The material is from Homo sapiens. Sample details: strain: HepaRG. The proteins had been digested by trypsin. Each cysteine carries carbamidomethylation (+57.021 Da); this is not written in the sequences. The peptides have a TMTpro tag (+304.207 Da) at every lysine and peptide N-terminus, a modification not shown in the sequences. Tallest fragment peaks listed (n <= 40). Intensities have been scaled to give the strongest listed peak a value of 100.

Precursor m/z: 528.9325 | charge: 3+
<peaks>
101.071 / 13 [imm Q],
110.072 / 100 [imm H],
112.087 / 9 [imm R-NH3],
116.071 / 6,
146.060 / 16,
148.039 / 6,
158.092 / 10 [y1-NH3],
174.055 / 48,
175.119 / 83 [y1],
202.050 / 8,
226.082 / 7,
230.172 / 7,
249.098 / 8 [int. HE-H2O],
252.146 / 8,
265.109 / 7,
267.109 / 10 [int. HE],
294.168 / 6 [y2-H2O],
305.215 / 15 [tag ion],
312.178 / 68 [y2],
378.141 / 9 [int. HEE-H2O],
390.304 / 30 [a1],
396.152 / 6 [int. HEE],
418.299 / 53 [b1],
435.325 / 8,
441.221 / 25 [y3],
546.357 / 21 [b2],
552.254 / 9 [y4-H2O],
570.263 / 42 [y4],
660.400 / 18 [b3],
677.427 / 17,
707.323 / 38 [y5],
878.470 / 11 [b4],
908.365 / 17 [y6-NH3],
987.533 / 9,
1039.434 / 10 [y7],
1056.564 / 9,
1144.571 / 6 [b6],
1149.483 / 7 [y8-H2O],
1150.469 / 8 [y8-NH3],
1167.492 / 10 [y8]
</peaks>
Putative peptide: IQNW[Dioxidation]HEEHR
Certainty: probable
Modified residues: dioxidation on W4 | Theoretical neutral mass: 1583.7765 Da | Intensity explained: 80% | Backbone bonds with an ion: 8 of 8 | Precursor neutral mass: 1583.776 Da | Order not fixed by the main ion series: none